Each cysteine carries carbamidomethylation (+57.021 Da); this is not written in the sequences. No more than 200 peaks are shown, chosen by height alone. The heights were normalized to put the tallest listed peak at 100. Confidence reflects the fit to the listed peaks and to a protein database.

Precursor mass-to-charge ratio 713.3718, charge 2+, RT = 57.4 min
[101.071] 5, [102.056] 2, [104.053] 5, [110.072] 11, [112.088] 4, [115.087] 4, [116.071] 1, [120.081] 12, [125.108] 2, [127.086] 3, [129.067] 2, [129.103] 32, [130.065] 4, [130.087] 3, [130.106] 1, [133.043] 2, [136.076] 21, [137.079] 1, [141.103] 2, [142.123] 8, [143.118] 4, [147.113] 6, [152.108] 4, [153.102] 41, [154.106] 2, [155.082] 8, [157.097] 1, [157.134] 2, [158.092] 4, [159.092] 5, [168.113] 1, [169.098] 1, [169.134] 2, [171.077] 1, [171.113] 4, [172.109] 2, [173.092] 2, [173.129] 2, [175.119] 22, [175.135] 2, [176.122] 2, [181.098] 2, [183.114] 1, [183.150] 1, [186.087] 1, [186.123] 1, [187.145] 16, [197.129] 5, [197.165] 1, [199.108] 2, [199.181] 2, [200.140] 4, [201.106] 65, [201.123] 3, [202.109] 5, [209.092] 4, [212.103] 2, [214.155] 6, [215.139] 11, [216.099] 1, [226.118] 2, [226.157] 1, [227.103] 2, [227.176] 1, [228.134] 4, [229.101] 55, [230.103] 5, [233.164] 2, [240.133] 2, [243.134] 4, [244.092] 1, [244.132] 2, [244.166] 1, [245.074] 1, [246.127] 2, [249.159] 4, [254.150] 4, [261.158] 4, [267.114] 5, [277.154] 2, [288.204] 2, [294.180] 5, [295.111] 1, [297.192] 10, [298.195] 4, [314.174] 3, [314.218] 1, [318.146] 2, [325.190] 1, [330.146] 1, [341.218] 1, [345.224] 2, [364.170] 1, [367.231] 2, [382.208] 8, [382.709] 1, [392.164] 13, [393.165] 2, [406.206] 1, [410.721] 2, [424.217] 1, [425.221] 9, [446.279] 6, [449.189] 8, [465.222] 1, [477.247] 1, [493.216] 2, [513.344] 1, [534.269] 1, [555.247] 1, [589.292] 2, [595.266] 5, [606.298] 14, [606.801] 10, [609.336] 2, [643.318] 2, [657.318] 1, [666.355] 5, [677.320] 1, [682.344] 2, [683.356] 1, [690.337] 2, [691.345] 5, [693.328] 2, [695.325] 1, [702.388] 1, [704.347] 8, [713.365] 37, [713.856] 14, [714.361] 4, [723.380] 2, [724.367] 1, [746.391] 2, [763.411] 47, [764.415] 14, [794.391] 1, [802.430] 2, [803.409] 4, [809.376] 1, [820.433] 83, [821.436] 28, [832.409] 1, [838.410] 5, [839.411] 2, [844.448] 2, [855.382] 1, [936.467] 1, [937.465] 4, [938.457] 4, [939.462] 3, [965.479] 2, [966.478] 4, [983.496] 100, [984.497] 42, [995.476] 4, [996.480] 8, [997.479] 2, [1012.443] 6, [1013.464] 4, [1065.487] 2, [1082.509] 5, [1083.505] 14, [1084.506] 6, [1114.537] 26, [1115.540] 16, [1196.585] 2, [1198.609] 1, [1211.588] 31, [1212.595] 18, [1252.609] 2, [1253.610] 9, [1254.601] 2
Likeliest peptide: LTPMYGPGYTGLR (90%)
Precursor error: +11.8 ppm; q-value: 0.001; Protein match: ubiquitinyl hydrolase 1 (DPMN_125927, A0A9D4GZ72); Organism: Dreissena polymorpha; Observed mass: 1424.729 Da
Annotation:
mz,ion
104.05,imm M
112.09,imm R-17
127.09,int. GP-28
136.08,imm Y
137.08,imm Y+i
143.12,int. GL-28
155.08,int. GP
158.09,y1-17
171.11,int. GL
175.12,y1
176.12,y1+i
181.10,int. TP-18
187.15,a2
197.13,b2-18
199.11,int. TP
201.11,int. PM-28
202.11,int. PM-28+i
212.10,int. GPG
215.14,b2
229.10,int. PM
230.10,int. PM+i
288.20,y2
294.18,b3-18
295.11,int. MY
318.15,int. YGP
330.15,int. TPM
345.22,y3
382.21,y7^2
382.71,y7^2+i
392.16,int. PMY
393.17,int. PMY+i
410.72,y8^2
425.22,b4-18
449.19,int. PMYG
493.22,int. TPMY
606.30,b5
609.34,y5
666.36,y6
713.37,p^2
746.39,y7-17
763.41,y7
764.42,y7+i
803.41,y8-17
820.43,y8
821.44,y8+i
965.48,y9-18
966.48,y9-17
983.50,y9
984.50,y9+i
1114.54,y10
1115.54,y10+i
1211.59,y11
1212.60,y11+i

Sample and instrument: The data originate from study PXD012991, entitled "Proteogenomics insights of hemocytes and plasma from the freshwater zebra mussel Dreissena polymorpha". The sample derives from Dreissena polymorpha. Proteins were proteolysed with trypsin. Acquisition instrument: Q Exactive.